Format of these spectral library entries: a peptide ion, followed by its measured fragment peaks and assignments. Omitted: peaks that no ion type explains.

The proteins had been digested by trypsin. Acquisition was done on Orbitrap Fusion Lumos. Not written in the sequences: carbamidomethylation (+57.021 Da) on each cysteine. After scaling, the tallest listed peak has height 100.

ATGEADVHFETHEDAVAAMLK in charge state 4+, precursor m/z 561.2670
[104.0528,8](Imm-M) [110.0710,30](Imm-H) [129.1022,19](y1-H2O) [130.0862,19](y1-NH3) [141.0657,13](internal-TG-H2O) [145.0971,57](a2) [147.1127,32](y1) [155.0814,9](b2-H2O)
[159.0763,29](internal-TG) [173.0919,36](b2) [187.0712,30](internal-GE) [258.1080,8](internal-GEA) [260.1966,26](y2) [373.1353,13](internal-GEAD) [391.2367,13](y3) [462.2736,11](y4)
[533.3126,24](y5) [632.3804,14](y6) [703.4190,18](y7) [818.4455,31](y8) [947.4852,35](y9) [1084.5483,24](y10) [1185.5906,27](y11) [1314.6329,16](y12)
[1461.7042,62](y13) [1539.6414,18](b14) [1598.7609,98](y14) [1697.8293,53](y15) [1709.7388,14](b16) [1780.7753,10](b17) [1812.8546,25](y16) [1883.8915,91](y17)
[1994.9279,20](y18-H2O) [2012.9409,20](y18) [2051.9409,10](y19-H2O) [2069.9578,100](y19) [2171.0017,21](y20)
Certainty: 99%

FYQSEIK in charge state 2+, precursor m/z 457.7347
[101.0709,7](Imm-Q) [102.0549,2](Imm-E) [120.0806,100](Imm-F) [129.1019,9](y1-H2O) [130.0861,6](y1-NH3) [136.0755,58](Imm-Y) [147.1125,14](y1) [198.0870,3](internal-QS-H2O)
[199.0708,1](internal-SE-H2O) [216.0975,7](internal-QS) [217.0813,5](internal-SE) [242.1857,2](y2-H2O) [260.1962,19](y2) [283.1433,54](a2) [292.1284,9](internal-YQ) [311.1385,4](b2)
[327.1292,8](internal-QSE-H2O) [330.1665,2](internal-SEI) [345.1399,12](internal-QSE) [371.2265,7](y3-H2O) [379.1573,2](internal-YQS) [384.1992,1](y6++) [389.2397,4](y3) [476.2704,21](y4)
[508.2031,5](internal-YQSE) [586.3191,13](y5-H2O) [587.3032,29](y5-NH3) [604.3286,32](y5) [749.3848,1](y6-H2O) [767.3906,33](y6)
Certainty: 99%

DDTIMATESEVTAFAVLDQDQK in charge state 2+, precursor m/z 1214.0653
[129.1022,7](y1-H2O) [187.1440,8](internal-TI-CO) [215.1385,11](internal-TI) [217.0816,7](internal-DT) [231.0608,20](b2) [244.0925,16](internal-DQ) [245.1311,7](internal-IM) [257.1603,12](y2-H2O)
[258.1441,25](y2-NH3) [275.1709,29](y2) [304.1151,9](a3) [312.1548,14](internal-DTI-H2O) [314.0979,86](b3-H2O) [318.1795,8](internal-FAV) [330.1654,7](internal-DTI) [332.1083,100](b3)
[357.1747,9](internal-LDQ) [359.1188,12](internal-DQD) [390.1963,39](y3) [417.1997,15](a4) [427.1815,64](b4-H2O) [445.1931,46](b4) [501.2289,34](y4-NH3) [518.2581,50](y4)
[558.2235,9](b5-H2O) [576.2311,16](b5) [616.2598,7](y5-NH3) [629.2617,18](b6-H2O) [633.2828,78](y5) [647.2701,20](b6) [730.3065,22](b7-H2O) [746.3682,96](y6)
[748.3176,12](b7) [845.4373,51](y7) [859.3487,15](b8-H2O) [916.4723,55](y8) [1063.5409,45](y9) [1134.5774,32](y10) [1235.6243,49](y11) [1334.6923,23](y12)
[1550.7684,20](y14) [1679.8105,8](y15)
Certainty: 99%